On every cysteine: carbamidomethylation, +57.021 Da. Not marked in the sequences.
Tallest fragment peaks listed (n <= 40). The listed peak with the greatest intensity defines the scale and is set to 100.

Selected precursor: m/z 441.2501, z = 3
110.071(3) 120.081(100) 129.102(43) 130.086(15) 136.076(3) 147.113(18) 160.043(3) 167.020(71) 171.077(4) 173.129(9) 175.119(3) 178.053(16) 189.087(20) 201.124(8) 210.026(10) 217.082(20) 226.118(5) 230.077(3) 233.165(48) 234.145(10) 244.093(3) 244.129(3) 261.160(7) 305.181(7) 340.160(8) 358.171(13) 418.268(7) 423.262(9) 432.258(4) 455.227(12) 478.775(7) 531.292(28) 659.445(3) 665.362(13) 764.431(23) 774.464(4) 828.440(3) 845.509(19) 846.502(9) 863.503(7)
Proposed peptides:
1. FISEADKLLASK (confidence 99%)
Mods: none; Elemental formula: C60H100N14O19; Calculated mass: 1320.7289 Da; Bonds covered: 8 of 11; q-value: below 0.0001; Protein: Ribosome-recycling factor, mitochondrial (mRRF1, Q8T0M6); Species: Drosophila melanogaster; Observed mass: 1320.728 Da
Labelled peaks: 120.081 -> immonium F; 233.165 -> a2; 129.102 -> y1-H2O; 531.292 -> y10++; 189.087 -> int. SE-CO; 217.082 -> int. SE; 845.509 -> y8; 147.113 -> y1; 130.086 -> y1-NH3; 234.145 -> y2; 423.262 -> y8++; 201.124 -> y4-NH3++; 478.775 -> y9-H2O++; 305.181 -> y3; 261.160 -> b2; 418.268 -> y4; 774.464 -> y7; 659.445 -> y6; 244.129 -> int. DK
Probable second peptide in the scan: NKDPLNDTVVDQFKK [z=4] - 358.171 -> b3; 455.227 -> b4; 665.362 -> y5; 764.431 -> y6; 863.503 -> y7

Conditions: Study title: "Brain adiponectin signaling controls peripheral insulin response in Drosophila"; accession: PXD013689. This one is from Drosophila melanogaster. Experimental condition: material: whole larvae lysate; extract: anti-Myc immunoprecipitation. Digestion was done with trypsin. The experiment used Q Exactive as its mass spectrometer.